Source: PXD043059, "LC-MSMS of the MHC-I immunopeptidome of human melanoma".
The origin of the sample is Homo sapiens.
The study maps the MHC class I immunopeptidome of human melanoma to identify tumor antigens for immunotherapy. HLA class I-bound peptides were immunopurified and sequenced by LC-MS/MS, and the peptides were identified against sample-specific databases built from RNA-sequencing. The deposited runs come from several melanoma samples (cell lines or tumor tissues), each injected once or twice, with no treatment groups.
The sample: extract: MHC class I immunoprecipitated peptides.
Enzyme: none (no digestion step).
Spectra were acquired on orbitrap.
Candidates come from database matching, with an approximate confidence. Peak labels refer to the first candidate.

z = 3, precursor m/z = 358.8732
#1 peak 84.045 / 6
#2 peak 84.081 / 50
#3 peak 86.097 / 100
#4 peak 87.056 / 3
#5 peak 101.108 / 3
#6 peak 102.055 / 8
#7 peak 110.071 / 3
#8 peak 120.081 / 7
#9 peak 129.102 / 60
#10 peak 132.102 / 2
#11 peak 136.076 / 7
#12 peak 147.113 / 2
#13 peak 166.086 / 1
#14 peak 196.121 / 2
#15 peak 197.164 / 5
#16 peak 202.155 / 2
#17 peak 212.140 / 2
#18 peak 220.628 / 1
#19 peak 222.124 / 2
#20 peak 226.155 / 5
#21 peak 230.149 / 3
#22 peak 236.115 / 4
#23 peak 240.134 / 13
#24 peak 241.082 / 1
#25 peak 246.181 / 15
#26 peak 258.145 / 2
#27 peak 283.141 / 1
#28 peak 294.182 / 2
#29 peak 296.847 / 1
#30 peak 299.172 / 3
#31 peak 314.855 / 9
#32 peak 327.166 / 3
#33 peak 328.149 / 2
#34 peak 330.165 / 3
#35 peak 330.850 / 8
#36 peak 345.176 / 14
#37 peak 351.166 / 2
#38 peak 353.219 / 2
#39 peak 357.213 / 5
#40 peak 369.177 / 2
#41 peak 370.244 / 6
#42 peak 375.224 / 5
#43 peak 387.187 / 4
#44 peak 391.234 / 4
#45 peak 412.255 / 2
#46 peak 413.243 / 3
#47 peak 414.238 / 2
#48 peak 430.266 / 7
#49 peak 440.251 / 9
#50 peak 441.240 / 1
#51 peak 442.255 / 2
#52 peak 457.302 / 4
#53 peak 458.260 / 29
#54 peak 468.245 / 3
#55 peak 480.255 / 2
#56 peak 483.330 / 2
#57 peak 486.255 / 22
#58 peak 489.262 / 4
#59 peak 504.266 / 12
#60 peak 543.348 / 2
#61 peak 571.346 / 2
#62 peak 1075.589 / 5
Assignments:
246.181	y2 +KV
375.224	y3 +E
504.266	y4 +E
230.149	b2 +KT
345.176	b3 +D
458.260	b4 +L
571.346	b5 +L
357.213	y3-H2O
486.255	y4-H2O
212.140	b2-H2O
327.166	b3-H2O
328.149	b3-NH3
440.251	b4-H2O
220.628	b4-H2O²⁺
101.108	a1
202.155	a2
430.266	a4
543.348	a5
240.134	int. EK-H2O
258.145	int. EK
330.165	int. TDL
369.177	int. EEK-H2O
387.187	int. EEK
84.045	Imm-E-H2O
84.081	Imm-K-NH3
86.097	Imm-L/I
102.055	Imm-E
Interpretation: KTDLLEEKV 0.99
Modifications: none | Elemental formula: C47H83N11O17 | Calculated mass: 1073.5968 Da | Intensity explained: 66% | Cleavages seen: 6 of 8 | From protein: Guanine nucleotide-binding protein subunit alpha-13 (GNA13, Q14344) | Residues: 292-300 | Organism: Homo sapiens | Observed mass: 1073.598 Da